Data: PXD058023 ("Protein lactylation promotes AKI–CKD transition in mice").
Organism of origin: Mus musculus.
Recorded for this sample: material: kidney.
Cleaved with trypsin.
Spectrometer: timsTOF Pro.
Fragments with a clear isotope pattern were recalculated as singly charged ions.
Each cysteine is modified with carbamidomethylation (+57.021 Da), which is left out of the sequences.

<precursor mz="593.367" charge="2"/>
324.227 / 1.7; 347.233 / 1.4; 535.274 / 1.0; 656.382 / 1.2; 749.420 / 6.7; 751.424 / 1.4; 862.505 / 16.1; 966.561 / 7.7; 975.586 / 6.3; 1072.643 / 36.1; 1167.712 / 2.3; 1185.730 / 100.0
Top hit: IPILGMK[hydroxyisobutyryl]SLK - 0.85
Modified residues: hydroxyisobutyrylation on K7
Formula: C55H100N12O14S
Calculated monoisotopic mass: 1184.7203 Da
Explained intensity: 93%
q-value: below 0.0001
Stretches of unproven order: G5-K7, S8-K10
Fragment matches: y3 (347.233) | y6 (749.420) | y7 (862.505) | y8 (975.586) | y9 (1072.643) | b3 (324.227) | p (1185.730)